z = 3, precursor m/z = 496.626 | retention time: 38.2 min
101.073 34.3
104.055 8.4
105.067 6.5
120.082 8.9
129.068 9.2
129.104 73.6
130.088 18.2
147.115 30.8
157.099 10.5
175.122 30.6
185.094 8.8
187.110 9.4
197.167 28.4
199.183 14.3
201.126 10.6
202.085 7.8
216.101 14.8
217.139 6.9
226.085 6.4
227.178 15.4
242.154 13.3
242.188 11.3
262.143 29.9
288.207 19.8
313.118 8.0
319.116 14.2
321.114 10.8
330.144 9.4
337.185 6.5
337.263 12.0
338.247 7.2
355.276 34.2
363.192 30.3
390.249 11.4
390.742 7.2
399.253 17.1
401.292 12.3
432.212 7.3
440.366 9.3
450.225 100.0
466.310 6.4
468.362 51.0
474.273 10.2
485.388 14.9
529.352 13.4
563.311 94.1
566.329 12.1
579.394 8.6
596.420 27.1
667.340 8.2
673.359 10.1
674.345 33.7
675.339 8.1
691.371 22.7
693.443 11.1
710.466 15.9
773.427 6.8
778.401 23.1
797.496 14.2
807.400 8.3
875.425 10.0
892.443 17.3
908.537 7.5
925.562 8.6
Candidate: KLLLQNSQLSTDK, 99%
Formula: C64H114N18O22
Monoisotopic mass: 1486.8355 Da
Matched intensity: 75%
From protein: DUF1129 domain-containing protein (C122C_0778, A0A9Q3SYD5)
Location: 21-33
Taxon: Leuconostoc gasicomitatum
Order taken from the database: K1-L2
Annotation: 101.07 [imm. Q] | 129.10 [y1-H2O] | 130.09 [y1-NH3] | 147.12 [y1] | 199.18 [internal LL-CO] | 201.13 [internal LS] | 202.09 [internal NS] | 216.10 [internal SQ] | 227.18 [internal LL] | 242.15 [internal LQ] | 242.19 [b2] | 262.14 [y2] | 330.14 [internal QNS] | 337.19 [y6-H2O++] | 337.26 [b3-H2O] | 338.25 [b3-NH3] | 355.28 [b3] | 363.19 [y3] | 390.25 [b7-H2O++] | 390.74 [b7-NH3++] | 399.25 [b7++] | 432.21 [y4-H2O] | 440.37 [a4] | 450.23 [y4] | 468.36 [b4] | 563.31 [y5] | 579.39 [b5-NH3] | 596.42 [b5] | 673.36 [y6-H2O] | 674.35 [y6-NH3] | 691.37 [y6] | 693.44 [b6-NH3] | 710.47 [b6] | 778.40 [y7] | 797.50 [b7] | 875.43 [y8-NH3] | 892.44 [y8] | 908.54 [b8-NH3] | 925.56 [b8]

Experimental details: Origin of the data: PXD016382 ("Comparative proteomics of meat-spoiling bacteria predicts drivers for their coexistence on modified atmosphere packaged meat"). Conditions of this sample: material: bacterial cells; medium: meat simulation medium; time: exponential growth phase. Proteins were proteolysed with trypsin. MS/MS on Q Exactive HF-X, fragmentation by HCD.